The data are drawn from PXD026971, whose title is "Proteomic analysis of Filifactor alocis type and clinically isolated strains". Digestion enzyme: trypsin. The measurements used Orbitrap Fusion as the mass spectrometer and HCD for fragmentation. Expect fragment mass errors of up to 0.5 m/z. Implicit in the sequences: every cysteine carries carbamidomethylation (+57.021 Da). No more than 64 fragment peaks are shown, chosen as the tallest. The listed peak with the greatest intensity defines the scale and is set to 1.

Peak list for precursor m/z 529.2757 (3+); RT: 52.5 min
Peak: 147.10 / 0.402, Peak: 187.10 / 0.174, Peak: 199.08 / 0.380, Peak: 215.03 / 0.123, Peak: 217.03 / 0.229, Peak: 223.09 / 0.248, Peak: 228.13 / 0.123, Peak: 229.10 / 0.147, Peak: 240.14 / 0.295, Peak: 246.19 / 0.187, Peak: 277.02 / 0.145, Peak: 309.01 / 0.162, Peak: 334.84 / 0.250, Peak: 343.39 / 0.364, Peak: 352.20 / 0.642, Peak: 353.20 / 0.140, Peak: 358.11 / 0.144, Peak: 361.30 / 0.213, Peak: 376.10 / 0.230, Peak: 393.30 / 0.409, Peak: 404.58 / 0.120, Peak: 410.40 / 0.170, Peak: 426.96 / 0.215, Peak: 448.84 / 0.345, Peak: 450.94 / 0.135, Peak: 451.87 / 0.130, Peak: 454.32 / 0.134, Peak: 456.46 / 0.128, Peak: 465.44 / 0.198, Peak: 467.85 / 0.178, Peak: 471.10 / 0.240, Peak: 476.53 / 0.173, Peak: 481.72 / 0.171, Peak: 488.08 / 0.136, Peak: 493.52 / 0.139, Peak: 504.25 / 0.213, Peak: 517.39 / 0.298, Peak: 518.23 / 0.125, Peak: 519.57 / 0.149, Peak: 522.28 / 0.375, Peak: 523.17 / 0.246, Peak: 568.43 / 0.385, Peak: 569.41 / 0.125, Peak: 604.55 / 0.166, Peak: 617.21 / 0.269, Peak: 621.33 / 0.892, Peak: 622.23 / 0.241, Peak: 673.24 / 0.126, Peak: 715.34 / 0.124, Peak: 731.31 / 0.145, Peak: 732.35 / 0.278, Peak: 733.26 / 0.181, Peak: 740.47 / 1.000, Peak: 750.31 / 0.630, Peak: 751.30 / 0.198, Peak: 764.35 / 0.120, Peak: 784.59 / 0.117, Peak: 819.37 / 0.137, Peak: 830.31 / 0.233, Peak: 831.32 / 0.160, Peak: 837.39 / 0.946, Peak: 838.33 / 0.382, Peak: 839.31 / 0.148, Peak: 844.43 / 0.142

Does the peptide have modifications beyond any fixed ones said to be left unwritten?
Negative.

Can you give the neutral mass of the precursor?
Multiplying (m/z − 1.00728) by 3 gives a neutral mass of 1584.805 Da.

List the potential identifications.
QKIESYSEVEFVK
Match probability: 99%

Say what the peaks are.
ion	m/z
y1	147.10
y2	246.19
y3	393.30
y4	522.28
y5	621.33
y6	750.31
y7	837.39
y2-H2O	228.13
y4-H2O	504.25
b2-NH3	240.14
b3-H2O	352.20
b6-H2O	731.31
a2 or y2-NH3	229.10
y5 13C	622.23
y6 13C	751.30
y7 13C	838.33

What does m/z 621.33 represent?
The ion y5 gives the peak at m/z 621.33; it corresponds to the last 5 residues (VEFVK), charge 1+.